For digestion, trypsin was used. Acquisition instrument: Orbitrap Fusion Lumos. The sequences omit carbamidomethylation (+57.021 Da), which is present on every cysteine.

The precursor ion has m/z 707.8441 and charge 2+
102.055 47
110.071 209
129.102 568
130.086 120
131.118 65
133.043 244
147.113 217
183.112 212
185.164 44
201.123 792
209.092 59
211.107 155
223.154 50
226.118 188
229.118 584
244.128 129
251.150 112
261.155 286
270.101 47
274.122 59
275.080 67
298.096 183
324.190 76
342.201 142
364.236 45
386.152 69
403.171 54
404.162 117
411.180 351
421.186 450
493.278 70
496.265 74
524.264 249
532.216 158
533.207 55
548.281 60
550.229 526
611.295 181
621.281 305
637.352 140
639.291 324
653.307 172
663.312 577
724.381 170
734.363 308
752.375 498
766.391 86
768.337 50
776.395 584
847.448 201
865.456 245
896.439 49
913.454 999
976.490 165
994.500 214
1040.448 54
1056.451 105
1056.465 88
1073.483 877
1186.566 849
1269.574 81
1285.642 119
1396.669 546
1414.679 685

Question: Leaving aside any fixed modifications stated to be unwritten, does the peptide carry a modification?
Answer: No reportable modification.

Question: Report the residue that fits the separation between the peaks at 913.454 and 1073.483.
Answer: A difference of 160.029 is observed; it matches cysteine (C) with carbamidomethylation, residue mass 160.031.

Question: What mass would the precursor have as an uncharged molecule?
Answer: By the relation M = (m/z − 1.00728) × 2, M is 1413.674 Da.

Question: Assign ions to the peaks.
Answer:
mz,ion
147.113,y_1+
261.155,y_2+
421.186,y_3+
550.229,y_4+
663.312,y_5+
776.395,y_6+
913.454,y_7+
1073.483,y_8+
1186.566,y_9+
1285.642,y_10+
229.118,b_2+
342.201,b_3+
639.291,b_5+
752.375,b_6+
865.456,b_7+
994.500,b_8+
129.102,y_1-H2O+
130.086,y_1-NH3+
244.128,y_2-NH3+
404.162,y_3-NH3+
532.216,y_4-H2O+
533.207,y_4-NH3+
1056.465,y_8-NH3+
211.107,b_2-H2O+
324.190,b_3-H2O+
621.281,b_5-H2O+
734.363,b_6-H2O+
847.448,b_7-H2O+
976.490,b_8-H2O+
102.055,a_1+
201.123,a_2+
611.295,a_5+
724.381,a_6+
1414.679,parent+
223.154,internal HL-CO
251.150,internal HL
270.101,internal CH-CO
274.122,internal LC
275.080,internal CN
298.096,internal CH
364.236,internal HLI
411.180,internal LCH
493.278,internal HLIE
524.264,internal LCHL
110.071,imm(H)
133.043,imm(C(cam))

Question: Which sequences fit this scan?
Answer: {"EVLCHLIECNK": 0.99}

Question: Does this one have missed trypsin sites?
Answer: Missed cleavages: none.

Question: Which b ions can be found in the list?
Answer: b2, b3, b5, b6, b7 and b8.

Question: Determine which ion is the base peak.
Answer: m/z 913.454 is due to y_7+, that is, the last 7 residues (HLIECNK), charge 1+.